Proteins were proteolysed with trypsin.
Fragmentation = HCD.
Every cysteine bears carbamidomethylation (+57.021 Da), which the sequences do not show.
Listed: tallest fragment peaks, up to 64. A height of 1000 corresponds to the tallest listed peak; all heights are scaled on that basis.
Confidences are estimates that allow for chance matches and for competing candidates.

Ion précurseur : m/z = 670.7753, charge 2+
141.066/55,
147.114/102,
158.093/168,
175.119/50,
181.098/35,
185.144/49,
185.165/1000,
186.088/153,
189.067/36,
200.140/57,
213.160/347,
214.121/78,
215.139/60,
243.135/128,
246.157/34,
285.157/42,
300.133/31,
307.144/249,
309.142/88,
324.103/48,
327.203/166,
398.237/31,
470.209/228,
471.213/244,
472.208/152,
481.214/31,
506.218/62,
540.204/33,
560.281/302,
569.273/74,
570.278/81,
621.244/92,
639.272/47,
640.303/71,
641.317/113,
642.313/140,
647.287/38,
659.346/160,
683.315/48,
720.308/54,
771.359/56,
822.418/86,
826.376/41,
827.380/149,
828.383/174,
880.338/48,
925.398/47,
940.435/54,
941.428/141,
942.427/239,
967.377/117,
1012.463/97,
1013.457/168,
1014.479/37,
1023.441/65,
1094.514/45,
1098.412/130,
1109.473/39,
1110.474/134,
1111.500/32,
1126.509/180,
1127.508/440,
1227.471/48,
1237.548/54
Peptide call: IEMSCVDNCGR, fairly high
Precursor error: +3.1 ppm | Bonds covered: 8 of 10 | Precursor neutral mass: 1339.536 Da | Order not shown by the fragments: N8-G10
Ions assigned: {"y1-NH3": 158.093, "y1": 175.119, "a2": 215.139, "b2": 243.135, "y4": 506.218, "b5": 621.244, "b6": 720.308, "y7": 880.338, "y8": 967.377, "y9": 1098.412, "y10": 1227.471}